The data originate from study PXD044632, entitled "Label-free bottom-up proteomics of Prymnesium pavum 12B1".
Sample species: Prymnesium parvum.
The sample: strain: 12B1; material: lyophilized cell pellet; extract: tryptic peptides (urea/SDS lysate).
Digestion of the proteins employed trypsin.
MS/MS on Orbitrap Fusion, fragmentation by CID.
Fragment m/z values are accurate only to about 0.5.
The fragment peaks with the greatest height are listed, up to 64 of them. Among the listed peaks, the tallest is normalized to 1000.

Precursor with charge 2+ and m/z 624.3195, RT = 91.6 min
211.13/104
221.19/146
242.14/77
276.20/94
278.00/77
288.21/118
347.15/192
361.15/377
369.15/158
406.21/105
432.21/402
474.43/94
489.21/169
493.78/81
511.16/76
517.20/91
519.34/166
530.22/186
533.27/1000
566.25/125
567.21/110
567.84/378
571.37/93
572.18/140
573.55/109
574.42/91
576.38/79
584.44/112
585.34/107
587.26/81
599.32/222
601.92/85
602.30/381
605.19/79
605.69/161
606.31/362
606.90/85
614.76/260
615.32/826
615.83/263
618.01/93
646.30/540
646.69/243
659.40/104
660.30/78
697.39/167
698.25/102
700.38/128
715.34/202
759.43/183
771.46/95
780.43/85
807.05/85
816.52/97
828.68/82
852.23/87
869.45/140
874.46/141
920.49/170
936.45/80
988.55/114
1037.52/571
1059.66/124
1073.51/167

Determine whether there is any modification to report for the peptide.
None to report.

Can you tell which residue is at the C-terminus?
Arginine, written R.

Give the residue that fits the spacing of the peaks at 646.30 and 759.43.
Observed 113.13, residue mass 113.08, matched to leucine or isoleucine (L/I).

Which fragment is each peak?
m/z 361.15: y2
m/z 432.21: y3
m/z 533.27: y4
m/z 646.30: y5
m/z 759.43: y6
m/z 874.46: y7
m/z 988.55: y8
m/z 1059.66: y9
m/z 530.22: y9^2+
m/z 489.21: b5
m/z 602.30: b6
m/z 715.34: b7
m/z 816.52: b8
m/z 1073.51: b10
m/z 242.14: b3-H2O
m/z 697.39: b7-H2O
m/z 869.45: b9-H2O
m/z 615.32: p-H2O^2+

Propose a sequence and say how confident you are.
STANDLLTAWR
Match probability: 99%

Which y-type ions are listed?
y2, y3, y4, y5, y6, y7, y8 and y9.

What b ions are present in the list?
b5, b6, b7, b8 and b10.

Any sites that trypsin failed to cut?
Zero missed sites.